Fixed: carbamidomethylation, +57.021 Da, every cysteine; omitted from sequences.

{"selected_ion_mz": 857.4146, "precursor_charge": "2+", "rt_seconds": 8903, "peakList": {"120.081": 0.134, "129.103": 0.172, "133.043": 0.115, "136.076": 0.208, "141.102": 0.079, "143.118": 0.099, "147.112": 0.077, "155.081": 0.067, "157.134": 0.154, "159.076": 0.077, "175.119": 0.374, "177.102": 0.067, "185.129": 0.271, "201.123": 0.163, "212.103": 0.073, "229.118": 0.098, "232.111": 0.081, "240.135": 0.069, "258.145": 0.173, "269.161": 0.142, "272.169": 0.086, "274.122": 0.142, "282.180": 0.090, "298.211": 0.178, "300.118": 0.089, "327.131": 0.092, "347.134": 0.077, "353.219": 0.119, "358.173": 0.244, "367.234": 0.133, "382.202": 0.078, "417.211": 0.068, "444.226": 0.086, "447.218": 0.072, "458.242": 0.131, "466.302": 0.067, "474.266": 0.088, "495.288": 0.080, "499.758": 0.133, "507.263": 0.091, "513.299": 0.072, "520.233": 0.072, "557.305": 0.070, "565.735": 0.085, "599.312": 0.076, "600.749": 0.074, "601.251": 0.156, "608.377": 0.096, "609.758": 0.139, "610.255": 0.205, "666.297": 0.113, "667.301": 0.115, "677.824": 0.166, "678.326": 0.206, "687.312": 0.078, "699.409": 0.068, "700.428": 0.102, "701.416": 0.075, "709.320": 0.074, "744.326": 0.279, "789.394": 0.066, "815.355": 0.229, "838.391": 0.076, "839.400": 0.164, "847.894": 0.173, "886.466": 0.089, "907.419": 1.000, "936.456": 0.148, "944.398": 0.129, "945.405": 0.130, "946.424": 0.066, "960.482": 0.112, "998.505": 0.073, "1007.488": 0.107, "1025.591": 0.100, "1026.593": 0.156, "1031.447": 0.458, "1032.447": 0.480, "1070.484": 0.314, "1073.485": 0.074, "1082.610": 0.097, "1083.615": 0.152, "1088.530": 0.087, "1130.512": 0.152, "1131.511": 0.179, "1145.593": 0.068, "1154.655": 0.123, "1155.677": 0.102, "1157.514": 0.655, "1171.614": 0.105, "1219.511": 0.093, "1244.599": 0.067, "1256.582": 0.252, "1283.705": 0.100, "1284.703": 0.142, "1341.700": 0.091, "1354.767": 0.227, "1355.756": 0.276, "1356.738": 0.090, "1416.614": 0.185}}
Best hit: ALLCVSYPTSDCSIK, very strong, 99%
Modified residues: only the fixed ones
Formula: C73H120N18O25S2
Calculated mass: 1712.8113 Da
Measured neutral mass: 1712.815 Da
Peak assignments:
* 147.112 = y1
* 507.263 = y4
* 709.320 = y6
* 907.419 = y8
* 1070.484 = y9
* 1157.514 = y10
* 1256.582 = y11
* 1416.614 = y12
* 185.129 = b2
* 298.211 = b3
* 458.242 = b4
* 129.103 = y1-H2O
* 789.394 = b7-H2O
* 157.134 = a2
* 133.043 = imm(C(cam))
* 136.076 = imm(Y)

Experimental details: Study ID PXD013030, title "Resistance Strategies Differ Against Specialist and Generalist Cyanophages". Digestion enzyme: trypsin. MS2 spectra: HCD, acquired on Q Exactive.